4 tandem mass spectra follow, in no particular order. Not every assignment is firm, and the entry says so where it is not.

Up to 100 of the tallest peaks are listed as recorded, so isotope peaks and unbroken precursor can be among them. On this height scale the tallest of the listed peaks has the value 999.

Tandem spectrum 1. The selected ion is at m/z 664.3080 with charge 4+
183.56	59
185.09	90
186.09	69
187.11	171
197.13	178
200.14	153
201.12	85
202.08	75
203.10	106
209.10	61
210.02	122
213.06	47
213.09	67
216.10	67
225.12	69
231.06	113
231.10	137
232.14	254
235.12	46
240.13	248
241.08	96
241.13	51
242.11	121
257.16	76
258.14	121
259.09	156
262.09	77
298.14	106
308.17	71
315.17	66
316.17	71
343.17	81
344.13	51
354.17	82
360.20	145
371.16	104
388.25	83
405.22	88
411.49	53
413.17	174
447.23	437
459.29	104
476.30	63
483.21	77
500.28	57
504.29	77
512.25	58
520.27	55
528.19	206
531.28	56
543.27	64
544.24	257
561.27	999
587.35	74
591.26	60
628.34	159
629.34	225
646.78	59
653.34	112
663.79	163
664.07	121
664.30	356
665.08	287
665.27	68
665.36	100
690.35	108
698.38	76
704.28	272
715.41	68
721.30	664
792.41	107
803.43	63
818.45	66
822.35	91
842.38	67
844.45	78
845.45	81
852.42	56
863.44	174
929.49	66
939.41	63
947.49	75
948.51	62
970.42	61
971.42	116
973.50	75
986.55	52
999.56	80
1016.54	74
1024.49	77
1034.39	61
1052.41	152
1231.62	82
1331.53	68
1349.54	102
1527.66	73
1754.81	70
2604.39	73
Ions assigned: 232.14 y2 +GR, 360.20 y3 +Q, 447.23 y4 +S, 561.27 y5 +N, 721.30 y6 +C(cam), 822.35 y7 +T, 1052.41 y9 +DD, 1349.54 y12 +PAE, 187.11 b2 +VS, 258.14 b3 +A, 653.34 b13²⁺, 343.17 y3-NH3, 543.27 y5-H2O, 544.24 y5-NH3, 704.28 y6-NH3, 1034.39 y9-H2O, 1331.53 y12-H2O, 1527.66 y14-H2O, 240.13 b3-H2O, 186.09 int QG, 197.13 int PV, 201.12 int SL, 202.08 int NS, 203.10 int TE-CO, 209.10 int AH, 213.09 int TE-H2O, 216.10 int SQ, 231.06 int DD, 231.10 int TE, 235.12 int HP, 262.09 int TC(cam), 298.14 int PAE, 308.17 int VAH, 315.17 int NSL, 405.22 int VAHP, 413.17 int PAED, 528.19 int PAEDD, 241.13 b3-H2O 13C
Call: VSATENSLVAHPVPAEDDTC(cam)NSQGR
Confidence: 90%
Next best: nothing close

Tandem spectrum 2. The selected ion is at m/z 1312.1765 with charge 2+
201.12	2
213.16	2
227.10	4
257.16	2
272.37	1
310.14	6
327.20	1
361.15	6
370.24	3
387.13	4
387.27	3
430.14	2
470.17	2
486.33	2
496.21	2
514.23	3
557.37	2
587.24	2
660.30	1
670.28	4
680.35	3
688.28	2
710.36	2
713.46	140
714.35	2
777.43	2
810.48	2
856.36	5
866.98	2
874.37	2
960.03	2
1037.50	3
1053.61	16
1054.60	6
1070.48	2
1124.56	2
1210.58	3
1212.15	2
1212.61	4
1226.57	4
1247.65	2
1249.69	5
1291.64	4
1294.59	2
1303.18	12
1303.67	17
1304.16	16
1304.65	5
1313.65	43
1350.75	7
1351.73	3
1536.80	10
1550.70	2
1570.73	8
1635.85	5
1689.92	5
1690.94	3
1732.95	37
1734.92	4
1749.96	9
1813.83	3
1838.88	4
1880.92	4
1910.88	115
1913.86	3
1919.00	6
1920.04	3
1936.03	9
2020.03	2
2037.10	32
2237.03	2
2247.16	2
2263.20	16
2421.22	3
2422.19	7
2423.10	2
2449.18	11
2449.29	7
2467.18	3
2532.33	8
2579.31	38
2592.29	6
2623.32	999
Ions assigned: 387.27 y3 +LVR, 557.37 y5 +AV, 713.46 y7 +GV, 1053.61 y10 +PQD, 777.43 y14²⁺, 1749.96 y16 +PV, 2037.10 y18 +TW, 2263.20 y20 +PE, 201.12 b2 +SL, 361.15 b3 +C(cam), 587.24 b5 +PE, 874.37 b7 +TW, 1910.88 b16, 257.16 y2-NH3, 370.24 y3-NH3, 810.48 y8-H2O, 1350.75 y13-NH3, 1732.95 y16-NH3, 866.98 y16-NH3²⁺, 670.28 b6-H2O, 856.36 b7-H2O, 327.20 int GVAV, 514.23 int PETW
Call: SLC(cam)PETWPVWTGRPQDGVAVLVR
Confidence: 60%
Next best: anything else, probability 40%

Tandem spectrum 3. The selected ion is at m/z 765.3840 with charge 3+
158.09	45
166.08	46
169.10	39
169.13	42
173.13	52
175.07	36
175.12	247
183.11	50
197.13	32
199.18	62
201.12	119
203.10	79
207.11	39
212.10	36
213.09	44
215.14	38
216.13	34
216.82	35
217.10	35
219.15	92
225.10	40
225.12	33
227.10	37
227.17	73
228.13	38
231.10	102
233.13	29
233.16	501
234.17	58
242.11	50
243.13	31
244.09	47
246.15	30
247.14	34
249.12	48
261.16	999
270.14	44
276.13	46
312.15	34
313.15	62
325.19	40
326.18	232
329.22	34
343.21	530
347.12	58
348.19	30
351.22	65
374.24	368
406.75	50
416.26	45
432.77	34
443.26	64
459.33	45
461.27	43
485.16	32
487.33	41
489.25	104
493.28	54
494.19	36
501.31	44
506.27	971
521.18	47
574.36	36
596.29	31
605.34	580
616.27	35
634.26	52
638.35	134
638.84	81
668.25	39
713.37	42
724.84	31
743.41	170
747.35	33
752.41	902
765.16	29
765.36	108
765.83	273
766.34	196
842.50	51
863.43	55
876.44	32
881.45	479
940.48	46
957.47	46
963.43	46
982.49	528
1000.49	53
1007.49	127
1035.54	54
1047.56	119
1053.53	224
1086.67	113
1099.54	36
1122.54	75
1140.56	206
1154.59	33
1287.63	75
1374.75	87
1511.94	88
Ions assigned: 175.12 y1 +R, 246.15 y2 +A, 343.21 y3 +P, 506.27 y4 +Y, 605.34 y5 +V, 752.41 y6 +F, 881.45 y7 +E, 982.49 y8 +T, 1053.53 y9 +A, 1140.56 y10 +S, 1287.63 y11 +F, 261.16 b2 +LF, 374.24 b3 +I, 487.33 b4 +L, 574.36 b5 +S, 1007.49 b10, 158.09 y1-NH3, 326.18 y3-NH3, 489.25 y4-NH3, 863.43 y7-H2O, 1122.54 y10-H2O, 233.16 a2, 459.33 a4, 169.10 int PA, 173.13 int LS-CO, 175.07 int SS, 183.11 int LS-H2O, 199.18 int IL-CO, 201.12 int LS, 203.10 int TE-CO, 213.09 int TE-H2O, 219.15 int FV-CO, 227.17 int IL, 231.10 int TE, 247.14 int FV, 347.12 int SSGD, 461.27 int FILS, 234.17 a2 13C
Call: LFILSSSSGDFSATEFVYPAR
Confidence: 99%
Next best: nothing close

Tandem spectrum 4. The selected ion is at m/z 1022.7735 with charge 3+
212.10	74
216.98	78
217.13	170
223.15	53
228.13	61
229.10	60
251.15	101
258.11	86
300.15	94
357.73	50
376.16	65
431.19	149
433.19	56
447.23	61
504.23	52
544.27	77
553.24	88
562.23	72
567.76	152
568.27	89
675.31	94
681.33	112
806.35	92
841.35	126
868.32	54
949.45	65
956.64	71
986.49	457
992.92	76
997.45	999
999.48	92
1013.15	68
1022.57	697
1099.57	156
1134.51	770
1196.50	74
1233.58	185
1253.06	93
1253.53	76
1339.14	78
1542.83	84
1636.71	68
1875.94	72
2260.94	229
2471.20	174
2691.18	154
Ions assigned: 447.23 y5, 681.33 y7 +FS, 841.35 y8 +C(cam), 997.45 y10 +GV, 1134.51 y11 +H, 567.76 y11²⁺, 1233.58 y12 +V, 1636.71 y15 +C(cam)GW, 992.92 y19²⁺, 2260.94 y21 +FE, 1196.50 y22²⁺ +M, 1253.06 y23²⁺ +L, 229.10 b2 +MP, 376.16 b3 +F, 433.19 b4 +G, 562.23 b5 +E, 675.31 b6 +L, 806.35 b7 +M, 300.15 int GEL, 431.19 int PFGE, 544.27 int PFGEL
Call: MPFGELMFESSSSC(cam)GWVHGVC(cam)FSAGGSR
Confidence: 99%
Next best: nothing close

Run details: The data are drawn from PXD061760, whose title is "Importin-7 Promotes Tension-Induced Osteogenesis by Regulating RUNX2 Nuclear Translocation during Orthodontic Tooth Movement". Sample organism: Rattus norvegicus. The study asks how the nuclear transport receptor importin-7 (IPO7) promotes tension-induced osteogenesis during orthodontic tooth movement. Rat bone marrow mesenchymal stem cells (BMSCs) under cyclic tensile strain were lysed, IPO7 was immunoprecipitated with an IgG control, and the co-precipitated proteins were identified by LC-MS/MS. Digestion: trypsin. Analysis was carried out on Q Exactive. Fragment m/z values are singly charged equivalents where a charge could be assigned, and as recorded otherwise.